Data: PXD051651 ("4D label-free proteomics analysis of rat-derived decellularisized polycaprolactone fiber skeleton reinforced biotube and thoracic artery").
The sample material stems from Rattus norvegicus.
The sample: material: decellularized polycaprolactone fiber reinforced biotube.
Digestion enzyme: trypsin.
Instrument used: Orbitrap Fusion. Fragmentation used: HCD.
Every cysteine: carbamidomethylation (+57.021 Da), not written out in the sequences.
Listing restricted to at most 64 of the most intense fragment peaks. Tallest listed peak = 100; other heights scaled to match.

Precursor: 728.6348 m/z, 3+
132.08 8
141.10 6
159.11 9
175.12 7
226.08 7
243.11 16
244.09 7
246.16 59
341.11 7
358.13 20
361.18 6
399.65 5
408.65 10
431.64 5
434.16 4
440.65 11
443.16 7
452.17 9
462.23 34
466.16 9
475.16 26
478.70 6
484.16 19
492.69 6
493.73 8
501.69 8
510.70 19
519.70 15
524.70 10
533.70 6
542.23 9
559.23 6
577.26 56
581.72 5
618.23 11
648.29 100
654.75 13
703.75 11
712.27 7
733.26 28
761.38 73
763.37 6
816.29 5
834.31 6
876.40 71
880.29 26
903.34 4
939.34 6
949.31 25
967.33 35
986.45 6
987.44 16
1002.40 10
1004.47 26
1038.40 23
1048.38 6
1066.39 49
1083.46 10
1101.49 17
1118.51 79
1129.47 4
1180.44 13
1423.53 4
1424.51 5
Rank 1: GDRCEDM[Oxidation]SVNQDLADTDAR (prob. 99%)
PTMs: oxidation on M7
Formula: C82H134N28O38S2
Calculated monoisotopic mass: 2182.8855 Da
Error: -1.4 ppm
Source protein: Annexin A1 (Anxa1, P07150)
Order not shown by the fragments: G1-E5
Marked peaks:
175.12  y1
243.11  int. NQ
244.09  int. QD
246.16  y2
358.13  int. NQD
361.18  y3
431.64  b7-H2O++
440.65  b7++
462.23  y4
475.16  b8-H2O++
484.16  b8++
493.73  y9-H2O++
524.70  b9-H2O++
533.70  b9++
577.26  y5
581.72  b10-H2O++
618.23  b5
648.29  y6
654.75  b11++
703.75  b12-NH3++
712.27  b12++
733.26  b6
761.38  y7
816.29  b7-CH4SO
876.40  y8
880.29  b7
939.34  a8
949.31  b8-H2O
967.33  b8
986.45  y9-H2O
987.44  y9-NH3
1002.40  b9-CH4SO
1004.47  y9
1038.40  a9
1048.38  b9-H2O
1066.39  b9
1101.49  y10-NH3
1118.51  y10
1180.44  b10
1423.53  b12